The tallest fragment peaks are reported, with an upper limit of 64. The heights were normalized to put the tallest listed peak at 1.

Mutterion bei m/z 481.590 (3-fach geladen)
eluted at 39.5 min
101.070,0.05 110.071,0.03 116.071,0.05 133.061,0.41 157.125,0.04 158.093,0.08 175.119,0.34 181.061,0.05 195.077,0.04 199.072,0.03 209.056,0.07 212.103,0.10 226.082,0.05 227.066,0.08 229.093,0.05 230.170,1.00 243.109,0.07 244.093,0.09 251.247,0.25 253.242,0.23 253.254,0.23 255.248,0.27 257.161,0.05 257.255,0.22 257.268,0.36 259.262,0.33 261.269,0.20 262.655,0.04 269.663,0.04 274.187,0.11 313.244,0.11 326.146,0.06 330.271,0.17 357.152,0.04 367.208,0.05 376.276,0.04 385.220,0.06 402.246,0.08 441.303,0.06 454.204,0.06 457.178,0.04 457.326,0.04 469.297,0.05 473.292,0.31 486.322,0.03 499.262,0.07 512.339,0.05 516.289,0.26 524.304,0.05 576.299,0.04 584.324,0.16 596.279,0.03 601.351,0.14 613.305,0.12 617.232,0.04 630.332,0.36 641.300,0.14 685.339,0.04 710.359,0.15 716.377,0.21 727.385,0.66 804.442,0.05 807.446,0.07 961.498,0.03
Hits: {"DQK(+229.16)DPNNQVR": 0.99}
Chemical formula: C56[13C]4H100N19[15N]O21
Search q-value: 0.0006
Fragment assignments:
101.070 → imm Q
158.093 → y1-NH3
175.119 → y1
226.082 → b2-H2O
227.066 → b2-NH3
230.170 → whole tag
244.093 → b2
257.161 → y2-NH3
274.187 → y2
326.146 → PNN internal
357.152 → NNQ internal
385.220 → y3-NH3
402.246 → y3
454.204 → PNNQ internal
499.262 → y4-NH3
516.289 → y4
584.324 → b3-NH3
601.351 → b3
613.305 → y5-NH3
630.332 → y5
710.359 → y6-NH3
716.377 → b4
727.385 → y6

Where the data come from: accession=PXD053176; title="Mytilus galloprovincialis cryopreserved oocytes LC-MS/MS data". Sampled organism(s): Mytilus galloprovincialis. Experimental condition: material: oocytes; multiplexed conditions: seawater control, DMSO 1.5 M, ethylene glycol 1.5 M, each cryoprotectant with flash freezing or monitored slow freezing; fraction: 1. Proteolysis: trypsin. Instrument | LTQ Orbitrap Elite.